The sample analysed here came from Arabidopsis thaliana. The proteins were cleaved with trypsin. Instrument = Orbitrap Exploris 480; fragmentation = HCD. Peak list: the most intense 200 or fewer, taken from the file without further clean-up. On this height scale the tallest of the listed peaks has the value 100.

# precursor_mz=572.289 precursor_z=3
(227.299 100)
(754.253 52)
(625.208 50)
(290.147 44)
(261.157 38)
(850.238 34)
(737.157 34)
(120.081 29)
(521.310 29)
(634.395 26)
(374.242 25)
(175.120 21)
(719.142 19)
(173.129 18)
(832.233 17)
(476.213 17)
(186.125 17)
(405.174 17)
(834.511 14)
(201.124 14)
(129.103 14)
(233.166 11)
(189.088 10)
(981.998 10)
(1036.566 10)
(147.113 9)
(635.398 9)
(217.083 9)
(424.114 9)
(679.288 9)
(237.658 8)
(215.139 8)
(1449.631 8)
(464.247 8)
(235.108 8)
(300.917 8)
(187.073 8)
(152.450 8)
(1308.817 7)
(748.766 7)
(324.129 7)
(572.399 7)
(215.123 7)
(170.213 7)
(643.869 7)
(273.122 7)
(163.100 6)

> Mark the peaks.
147.113 [y1 +K], 261.157 [y2 +N], 374.242 [y3 +L], 521.310 [y4 +F], 634.395 [y5 +L], 834.511 [y7 +SL], 1036.566 [y9 +SD], 201.124 [b2 +VT], 129.103 [y1-H2O], 173.129 [a2], 120.081 [Imm-F], 635.398 [y5 iso1]

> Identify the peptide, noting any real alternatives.
VTSEFDSDSLLFLNK
Reliability: confident

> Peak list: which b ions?
b2.